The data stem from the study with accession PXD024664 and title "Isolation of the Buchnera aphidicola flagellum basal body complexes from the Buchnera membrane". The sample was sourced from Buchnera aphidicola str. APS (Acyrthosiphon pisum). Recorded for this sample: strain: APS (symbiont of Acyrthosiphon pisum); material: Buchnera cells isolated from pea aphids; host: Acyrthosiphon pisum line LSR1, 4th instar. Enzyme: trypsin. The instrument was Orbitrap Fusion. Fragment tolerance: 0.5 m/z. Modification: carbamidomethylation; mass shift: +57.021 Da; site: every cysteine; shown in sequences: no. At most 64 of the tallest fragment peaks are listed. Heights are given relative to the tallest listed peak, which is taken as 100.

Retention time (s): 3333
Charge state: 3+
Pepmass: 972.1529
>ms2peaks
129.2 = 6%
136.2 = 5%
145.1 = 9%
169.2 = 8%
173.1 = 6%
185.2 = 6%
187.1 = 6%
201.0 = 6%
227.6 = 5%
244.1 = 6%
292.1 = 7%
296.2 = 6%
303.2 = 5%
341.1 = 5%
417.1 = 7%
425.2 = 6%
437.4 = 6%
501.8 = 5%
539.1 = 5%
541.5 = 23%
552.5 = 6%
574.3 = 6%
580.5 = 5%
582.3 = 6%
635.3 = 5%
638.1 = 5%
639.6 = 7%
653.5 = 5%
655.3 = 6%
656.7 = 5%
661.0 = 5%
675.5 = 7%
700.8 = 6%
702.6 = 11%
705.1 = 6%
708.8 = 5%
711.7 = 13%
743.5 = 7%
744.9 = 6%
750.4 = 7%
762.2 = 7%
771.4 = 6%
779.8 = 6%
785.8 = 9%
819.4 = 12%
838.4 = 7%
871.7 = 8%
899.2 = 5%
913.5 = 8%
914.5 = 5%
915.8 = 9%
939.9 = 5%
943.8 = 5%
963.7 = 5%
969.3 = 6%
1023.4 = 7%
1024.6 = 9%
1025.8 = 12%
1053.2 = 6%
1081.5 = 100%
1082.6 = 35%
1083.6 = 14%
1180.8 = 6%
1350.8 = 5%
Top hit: TAEDYLGETIKEAVITVPAYFNDAQR (good, 90%)
Modifications: none | Elemental formula: C130H200N32O44 | Intensity explained: 41% | Source protein: Chaperone protein DnaK (dnaK, O32464) | Order taken from the database: T1-A2, E3-D4, Y5-E12, V14-V17, P18-A19, Y20-A24, Q25-R26
Assigned peaks:
303.2	y2 +QR
913.5	y7
1081.5	y9 +PA
541.5	y9^2
173.1	b2 +TA
417.1	b4 +ED
1350.8	b12
711.7	b13^2 +A
702.6	b13-H2O^2
145.1	a2
136.2	Y immonium
914.5	y7 iso1
1082.6	y9 iso1